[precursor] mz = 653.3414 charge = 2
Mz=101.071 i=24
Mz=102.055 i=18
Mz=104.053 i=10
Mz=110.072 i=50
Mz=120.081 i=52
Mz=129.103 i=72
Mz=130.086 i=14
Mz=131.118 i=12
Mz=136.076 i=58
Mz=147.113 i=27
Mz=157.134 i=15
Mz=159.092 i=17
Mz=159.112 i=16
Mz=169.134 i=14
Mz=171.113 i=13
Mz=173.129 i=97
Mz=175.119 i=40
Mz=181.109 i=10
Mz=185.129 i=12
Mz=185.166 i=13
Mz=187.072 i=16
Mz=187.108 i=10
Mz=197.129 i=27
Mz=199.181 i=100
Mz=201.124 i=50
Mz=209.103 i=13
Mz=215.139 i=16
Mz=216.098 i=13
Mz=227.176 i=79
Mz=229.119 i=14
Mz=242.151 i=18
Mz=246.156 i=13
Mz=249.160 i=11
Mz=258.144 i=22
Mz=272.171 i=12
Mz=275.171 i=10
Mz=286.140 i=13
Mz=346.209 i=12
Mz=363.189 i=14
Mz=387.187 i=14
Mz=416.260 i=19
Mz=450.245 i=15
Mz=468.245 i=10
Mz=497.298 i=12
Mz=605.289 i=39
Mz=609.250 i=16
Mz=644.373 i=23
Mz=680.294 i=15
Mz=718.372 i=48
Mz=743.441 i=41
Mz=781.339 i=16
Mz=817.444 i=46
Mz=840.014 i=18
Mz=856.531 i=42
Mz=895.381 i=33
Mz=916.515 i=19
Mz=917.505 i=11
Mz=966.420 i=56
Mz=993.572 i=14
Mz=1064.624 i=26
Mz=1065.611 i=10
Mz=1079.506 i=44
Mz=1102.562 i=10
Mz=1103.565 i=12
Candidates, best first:
* ILIANTAMDTDK 0.99
Mods: none | Monoisotopic mass: 1304.6646 Da | Mass error: +2.8 ppm | Intensity explained: 30% | Bond coverage: 8 of 11 | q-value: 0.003 | Order taken from the database: M8-D9, T10-D11
Peaks accounted for:
147.113 → y1
363.189 → y3
609.250 → y5
680.294 → y6
781.339 → y7
895.381 → y8
966.420 → y9
1079.506 → y10
227.176 → b2
129.103 → y1-H2O
130.086 → y1-NH3
199.181 → a2
104.053 → immonium M

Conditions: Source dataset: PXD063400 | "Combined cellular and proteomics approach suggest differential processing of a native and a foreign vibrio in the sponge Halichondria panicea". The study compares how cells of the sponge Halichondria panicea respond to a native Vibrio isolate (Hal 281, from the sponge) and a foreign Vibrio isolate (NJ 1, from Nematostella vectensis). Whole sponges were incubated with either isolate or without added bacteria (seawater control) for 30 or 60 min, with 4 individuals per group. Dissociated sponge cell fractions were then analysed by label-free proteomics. Recorded for this sample: organism: Halichondria panicea; material: dissociated sponge cells. Enzyme used for proteolysis: trypsin. Data were collected with HCD fragmentation on Q Exactive Plus.